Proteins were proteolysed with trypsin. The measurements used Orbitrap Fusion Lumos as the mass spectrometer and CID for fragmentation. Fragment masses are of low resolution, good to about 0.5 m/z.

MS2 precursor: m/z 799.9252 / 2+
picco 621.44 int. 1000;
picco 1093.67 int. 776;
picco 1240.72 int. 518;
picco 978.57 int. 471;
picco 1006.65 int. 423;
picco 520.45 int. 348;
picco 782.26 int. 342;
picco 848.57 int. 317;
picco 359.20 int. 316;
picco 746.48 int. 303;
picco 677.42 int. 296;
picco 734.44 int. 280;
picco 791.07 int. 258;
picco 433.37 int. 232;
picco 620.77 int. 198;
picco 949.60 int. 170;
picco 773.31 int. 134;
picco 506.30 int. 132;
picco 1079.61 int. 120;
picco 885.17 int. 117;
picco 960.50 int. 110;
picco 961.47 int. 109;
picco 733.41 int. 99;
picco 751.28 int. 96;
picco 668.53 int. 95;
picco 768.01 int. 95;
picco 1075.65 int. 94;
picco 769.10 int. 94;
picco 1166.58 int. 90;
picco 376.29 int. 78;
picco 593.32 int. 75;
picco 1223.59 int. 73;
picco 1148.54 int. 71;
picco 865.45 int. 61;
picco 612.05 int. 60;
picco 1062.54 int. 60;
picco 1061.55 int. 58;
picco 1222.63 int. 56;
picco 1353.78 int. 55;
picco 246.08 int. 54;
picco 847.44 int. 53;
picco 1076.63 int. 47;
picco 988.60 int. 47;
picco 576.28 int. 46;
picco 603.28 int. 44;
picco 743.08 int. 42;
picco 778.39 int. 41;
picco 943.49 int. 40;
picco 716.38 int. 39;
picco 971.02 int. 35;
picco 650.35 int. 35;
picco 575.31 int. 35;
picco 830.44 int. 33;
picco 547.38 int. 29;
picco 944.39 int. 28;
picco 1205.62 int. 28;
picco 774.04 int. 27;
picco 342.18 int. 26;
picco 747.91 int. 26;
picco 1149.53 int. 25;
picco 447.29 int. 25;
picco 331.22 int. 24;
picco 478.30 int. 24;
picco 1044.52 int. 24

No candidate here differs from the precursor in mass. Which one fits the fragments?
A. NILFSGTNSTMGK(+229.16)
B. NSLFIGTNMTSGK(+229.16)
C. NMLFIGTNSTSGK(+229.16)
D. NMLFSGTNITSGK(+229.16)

Pick D, NMLFSGTNITSGK(+229.16). Matched b and y ion counts: 8 for A, 12 for B, 18 for C and 26 for D.

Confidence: 0.99
Assignments:
* 246.08 = b2
* 331.22 = a3
* 342.18 = b3-17
* 359.20 = b3
* 376.29 = y1
* 433.37 = y2
* 478.30 = a4
* 506.30 = b4
* 520.45 = y3
* 547.38 = y9^2
* 575.31 = b5-18
* 576.28 = b5-17
* 593.32 = b5
* 620.77 = y10^2
* 621.44 = y4
* 650.35 = b6
* 668.53 = y11-18^2
* 677.42 = y11^2
* 733.41 = b7-18
* 734.44 = y5
* 743.08 = y12^2
* 751.28 = b7
* 791.07 = prec-18^2
* 847.44 = b8-18
* 848.57 = y6
* 865.45 = b8
* 949.60 = y7
* 960.50 = b9-18
* 978.57 = b9
* 988.60 = y8-18
* 1006.65 = y8
* 1061.55 = b10-18
* 1062.54 = b10-17
* 1075.65 = y9-18
* 1079.61 = b10
* 1093.67 = y9
* 1148.54 = b11-18
* 1166.58 = b11
* 1205.62 = b12-18
* 1222.63 = y10-18
* 1223.59 = b12
* 1240.72 = y10
* 1353.78 = y11